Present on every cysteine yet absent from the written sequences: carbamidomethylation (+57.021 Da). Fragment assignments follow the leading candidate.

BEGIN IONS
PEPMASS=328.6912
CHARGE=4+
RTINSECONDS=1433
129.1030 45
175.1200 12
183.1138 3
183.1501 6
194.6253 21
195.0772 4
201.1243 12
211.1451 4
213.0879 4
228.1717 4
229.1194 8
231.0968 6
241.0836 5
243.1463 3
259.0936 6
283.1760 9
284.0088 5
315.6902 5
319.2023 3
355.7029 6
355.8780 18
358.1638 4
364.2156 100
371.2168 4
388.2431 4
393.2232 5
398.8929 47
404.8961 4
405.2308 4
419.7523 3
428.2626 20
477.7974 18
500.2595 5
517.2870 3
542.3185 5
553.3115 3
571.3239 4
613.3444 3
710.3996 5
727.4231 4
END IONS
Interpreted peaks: y1 = 175.1200; int(PL-CO) = 183.1501; y3^2 = 194.6253; a2 = 201.1243; int(PL) = 211.1451; int(VK) = 228.1717; b2 = 229.1194; int(EE-CO) = 231.0968; int(EE-H2O) = 241.0836; y6^3 = 243.1463; int(EE) = 259.0936; y5^2 = 315.6902; y6-NH3^2 = 355.7029; b3 = 358.1638; y6^2 = 364.2156; y3-NH3 = 371.2168; y3 = 388.2431; y10^3 = 404.8961; y10^3 isotope = 405.2308; y7-NH3^2 = 419.7523; y7^2 = 428.2626; y8^2 = 477.7974; y4-NH3 = 500.2595; y4 = 517.2870; y9^2 = 542.3185; int(PLEGR) = 553.3115; y5-NH3 = 613.3444; y6-NH3 = 710.3996; y6 = 727.4231
Proposed sequence: VEEVKPLEGRR (99%)
Molecular formula: C56H98N18O18
Theoretical neutral mass: 1310.7306 Da
Precursor error: +3.8 ppm
Matched intensity: 66%
Cleavages seen: 9 of 10
Observed mass: 1310.736 Da

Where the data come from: This sample is of Homo sapiens origin. The peptides result from digestion with trypsin. Which fragmentation method? HCD.